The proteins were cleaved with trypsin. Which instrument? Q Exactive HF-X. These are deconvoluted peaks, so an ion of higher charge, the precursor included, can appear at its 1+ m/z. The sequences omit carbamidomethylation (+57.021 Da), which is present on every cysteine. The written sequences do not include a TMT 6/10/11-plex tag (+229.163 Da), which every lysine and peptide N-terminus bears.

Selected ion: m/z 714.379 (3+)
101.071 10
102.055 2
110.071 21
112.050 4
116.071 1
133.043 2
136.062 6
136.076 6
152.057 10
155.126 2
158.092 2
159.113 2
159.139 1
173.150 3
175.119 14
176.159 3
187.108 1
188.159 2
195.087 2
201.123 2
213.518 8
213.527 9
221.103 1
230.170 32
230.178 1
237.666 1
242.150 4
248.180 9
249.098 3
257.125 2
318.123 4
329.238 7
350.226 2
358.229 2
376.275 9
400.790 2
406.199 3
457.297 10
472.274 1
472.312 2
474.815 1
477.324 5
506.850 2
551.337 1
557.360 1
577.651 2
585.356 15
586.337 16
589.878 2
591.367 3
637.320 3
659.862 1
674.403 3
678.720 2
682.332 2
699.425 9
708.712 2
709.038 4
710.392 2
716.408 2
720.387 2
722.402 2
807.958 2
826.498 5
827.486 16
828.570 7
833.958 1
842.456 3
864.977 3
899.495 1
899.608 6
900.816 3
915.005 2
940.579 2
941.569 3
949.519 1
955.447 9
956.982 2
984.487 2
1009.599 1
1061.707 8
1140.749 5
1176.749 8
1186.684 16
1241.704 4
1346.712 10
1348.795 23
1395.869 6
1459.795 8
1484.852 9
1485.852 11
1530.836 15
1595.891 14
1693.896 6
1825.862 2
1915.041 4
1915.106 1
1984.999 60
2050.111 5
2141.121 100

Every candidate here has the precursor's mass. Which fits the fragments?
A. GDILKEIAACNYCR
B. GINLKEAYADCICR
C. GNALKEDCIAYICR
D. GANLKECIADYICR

C = GNALKEDCIAYICR. Ion types: b and y; matched: 1 for A, 4 for B, 10 for C and 6 for D.

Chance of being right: 99%
Peak assignments: 102.055 (immonium E), 133.043 (immonium C(cam)), 136.076 (immonium Y), 158.092 (y1-NH3), 175.119 (y1), 230.170 (intact tag), 318.123 (y2-NH3), 472.274 (b3), 557.360 (a4), 585.356 (b4), 682.332 (y5), 955.447 (y7), 1186.684 (b7), 1346.712 (b8), 1459.795 (b9), 1530.836 (b10), 1693.896 (b11), 2141.121 (parent)